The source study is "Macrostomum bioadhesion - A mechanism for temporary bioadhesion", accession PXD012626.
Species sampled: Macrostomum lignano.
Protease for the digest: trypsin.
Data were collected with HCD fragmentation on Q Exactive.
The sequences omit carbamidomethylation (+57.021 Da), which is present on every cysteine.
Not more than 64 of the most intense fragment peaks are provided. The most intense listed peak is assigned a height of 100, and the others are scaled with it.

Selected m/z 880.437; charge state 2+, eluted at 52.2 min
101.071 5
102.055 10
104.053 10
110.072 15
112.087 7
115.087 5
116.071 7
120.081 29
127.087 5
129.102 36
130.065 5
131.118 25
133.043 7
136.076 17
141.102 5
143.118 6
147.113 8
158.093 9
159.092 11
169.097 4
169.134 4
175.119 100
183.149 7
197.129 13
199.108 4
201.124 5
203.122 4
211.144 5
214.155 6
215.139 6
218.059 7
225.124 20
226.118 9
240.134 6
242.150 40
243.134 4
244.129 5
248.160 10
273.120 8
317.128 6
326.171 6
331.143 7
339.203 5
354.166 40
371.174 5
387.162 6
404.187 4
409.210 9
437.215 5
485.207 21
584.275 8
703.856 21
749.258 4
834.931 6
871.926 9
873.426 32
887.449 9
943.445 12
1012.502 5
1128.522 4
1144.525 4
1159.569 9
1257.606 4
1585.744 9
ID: [-17.0265]-QLEMVFRPCIVNDR
Confidence: 0.99
Alternative assignments: nothing close
Modifications: cyclisation to pyroglutamate on the N-terminus; Molecular formula: C76H122N22O22S2; Monoisotopic mass: 1758.8545 Da; Cleavages seen: 9 of 13; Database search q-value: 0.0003; Neutral mass: 1758.859 Da; Residues the ladder does not order: Q1-L2, F6-R7, P8-C9, N12-D13
Peak labels: {"imm(Q)": 101.071, "imm(E)": 102.055, "imm(M)": 104.053, "imm(R-NH3)": 112.087, "imm(F)": 120.081, "imm(C(cam))": 133.043, "y1-NH3": 158.093, "y1": 175.119, "a2": 197.129, "internal-LE-CO": 215.139, "b2": 225.124, "internal-LE": 243.134, "y2-NH3": 273.120, "a3": 326.171, "b3": 354.166, "internal-PCI": 371.174, "y3-NH3": 387.162, "y3": 404.187, "y7^2": 437.215, "b4": 485.207, "b5": 584.275, "y11^2": 703.856, "precursor-NH3^2": 871.926, "y7": 873.426, "b7": 887.449, "y8-NH3": 1012.502, "b9": 1144.525, "y9-NH3": 1159.569, "b10": 1257.606, "b13": 1585.744}